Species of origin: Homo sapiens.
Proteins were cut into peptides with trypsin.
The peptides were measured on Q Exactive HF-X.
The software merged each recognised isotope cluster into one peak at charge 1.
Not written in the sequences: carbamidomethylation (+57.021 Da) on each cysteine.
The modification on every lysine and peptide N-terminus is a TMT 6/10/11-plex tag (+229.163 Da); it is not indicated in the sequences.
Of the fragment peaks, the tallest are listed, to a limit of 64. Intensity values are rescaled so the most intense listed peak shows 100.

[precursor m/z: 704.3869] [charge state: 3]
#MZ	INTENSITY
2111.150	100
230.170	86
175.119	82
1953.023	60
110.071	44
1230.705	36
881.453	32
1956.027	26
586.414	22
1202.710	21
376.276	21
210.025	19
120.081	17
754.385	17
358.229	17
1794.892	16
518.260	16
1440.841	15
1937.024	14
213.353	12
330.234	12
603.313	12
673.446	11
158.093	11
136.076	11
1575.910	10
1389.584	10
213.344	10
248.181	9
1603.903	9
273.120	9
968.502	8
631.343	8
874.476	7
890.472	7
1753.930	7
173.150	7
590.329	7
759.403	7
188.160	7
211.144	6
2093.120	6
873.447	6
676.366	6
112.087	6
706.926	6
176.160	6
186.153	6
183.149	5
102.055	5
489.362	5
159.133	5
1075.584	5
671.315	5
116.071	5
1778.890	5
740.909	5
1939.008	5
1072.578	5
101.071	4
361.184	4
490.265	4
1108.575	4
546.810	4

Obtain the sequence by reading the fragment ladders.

Taking the precursor at m/z 704.3869 with its charge of 3+, we get a neutral mass of 2110.139 Da.

y series read C-terminus first; origin at water plus a proton (19.018):
y1 175.119: +156.101 = R
y ion 361.184: +186.065 = a mass that would fit W, or A + D, or E + G
y ion 671.315: +310.131 = a mass that would fit F + Y
y ion 881.453: +210.138 = a mass that would fit L/I + P
y ion 1753.930: +872.477 = an unresolved gap
From the last y ion up to MH+: 357.22 = Q with the terminal +229.16

b series (read from the N-terminus; start 1.007, a proton):
b1 358.229: +357.222 = Q with the terminal +229.16
b2 518.260: +160.031 = C(+57.02)
b3 631.343: +113.083 = L/I
b4 759.403: +128.060 = Q
b5 873.447: +114.044 = N
b6 1230.705: +357.258 = K(+229.16)
b8 1440.841: +210.136 = a mass that would fit L/I + P
b9 1603.903: +163.062 = Y
b ion 1937.024: +333.121 = a mass that would fit M(+15.99) + W
Taking water and the last b ion from MH+ leaves 156.11 = R

From b 1603.903, y 361.184 and the neutral mass: 147.07 = F

So far the sequence reads QCLQNK<210.136>YF<186.065>R, with masses in place of the unread parts. L = Leu or Ile.

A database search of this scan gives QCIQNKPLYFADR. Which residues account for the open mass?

210.136: PL, 210.137 by calculation
186.065: AD, 186.064 by calculation
Whole peptide: calculated 2110.140 Da, measured 2110.139.

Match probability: 0.99
Peak assignments: 101.071 = imm. Q | 112.087 = imm. R-NH3 | 120.081 = imm. F | 136.076 = imm. Y | 158.093 = y(1)-NH3 | 175.119 = y(1) | 230.170 = intact tag | 273.120 = y(2)-NH3 | 330.234 = a(1) | 358.229 = b(1) | 361.184 = y(3) | 490.265 = a(2) | 518.260 = b(2) | 631.343 = b(3) | 671.315 = y(5) | 740.909 = y(10)++ | 759.403 = b(4) | 873.447 = b(5) | 881.453 = y(7) | 1202.710 = a(6) | 1230.705 = b(6) | 1440.841 = b(8) | 1575.910 = a(9) | 1603.903 = b(9) | 1753.930 = y(12) | 1937.024 = b(12) | 2111.150 = parent